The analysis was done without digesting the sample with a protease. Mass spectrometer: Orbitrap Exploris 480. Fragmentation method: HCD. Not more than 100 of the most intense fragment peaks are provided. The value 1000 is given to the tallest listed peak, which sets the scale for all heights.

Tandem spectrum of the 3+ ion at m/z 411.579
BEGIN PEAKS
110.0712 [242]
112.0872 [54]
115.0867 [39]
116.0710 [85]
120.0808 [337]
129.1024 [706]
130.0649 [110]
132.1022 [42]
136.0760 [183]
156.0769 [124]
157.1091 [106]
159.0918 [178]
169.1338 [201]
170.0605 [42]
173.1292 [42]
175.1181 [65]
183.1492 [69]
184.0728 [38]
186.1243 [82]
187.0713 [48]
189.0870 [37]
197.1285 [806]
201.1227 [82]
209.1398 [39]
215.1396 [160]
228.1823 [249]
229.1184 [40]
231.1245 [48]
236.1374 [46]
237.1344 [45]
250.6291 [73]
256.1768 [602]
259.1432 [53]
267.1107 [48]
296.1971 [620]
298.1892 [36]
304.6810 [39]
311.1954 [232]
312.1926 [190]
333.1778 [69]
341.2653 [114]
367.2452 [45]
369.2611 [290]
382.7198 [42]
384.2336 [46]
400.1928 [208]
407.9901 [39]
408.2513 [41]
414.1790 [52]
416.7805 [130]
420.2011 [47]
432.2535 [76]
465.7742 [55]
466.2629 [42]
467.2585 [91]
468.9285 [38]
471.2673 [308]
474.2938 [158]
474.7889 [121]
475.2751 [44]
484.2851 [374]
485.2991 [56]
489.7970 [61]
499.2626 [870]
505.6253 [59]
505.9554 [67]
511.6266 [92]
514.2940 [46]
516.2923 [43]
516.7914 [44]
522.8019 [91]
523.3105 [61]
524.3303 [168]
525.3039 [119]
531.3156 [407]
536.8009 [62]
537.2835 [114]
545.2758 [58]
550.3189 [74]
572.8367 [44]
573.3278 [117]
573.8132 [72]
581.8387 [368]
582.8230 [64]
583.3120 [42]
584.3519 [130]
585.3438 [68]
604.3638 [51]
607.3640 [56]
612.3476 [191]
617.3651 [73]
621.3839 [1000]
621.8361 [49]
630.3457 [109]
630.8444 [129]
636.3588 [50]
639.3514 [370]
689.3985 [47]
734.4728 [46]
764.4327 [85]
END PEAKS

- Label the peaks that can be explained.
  {"621.3839": "y5", "499.2626": "b5", "471.2673": "a5", "369.2611": "IRV internal", "110.0712": "imm H", "311.1954": "y5^2", "400.1928": "b4", "612.3476": "b6", "524.3303": "y4", "584.3519": "a6", "156.0769": "y1", "489.7970": "b9^2", "112.0872": "imm R-NH3", "734.4728": "y6", "384.2336": "RGAV internal", "237.1344": "y2-H2O", "367.2452": "PIR internal"}

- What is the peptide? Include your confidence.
  DRGAVLPIRVH
Confidence: 99%

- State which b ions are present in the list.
  b4, b5, b6 and b9.

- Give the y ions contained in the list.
  y1, y4, y5 and y6.

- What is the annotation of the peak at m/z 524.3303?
  m/z 524.3303 = y4; the last 4 residues (IRVH), charge 1+.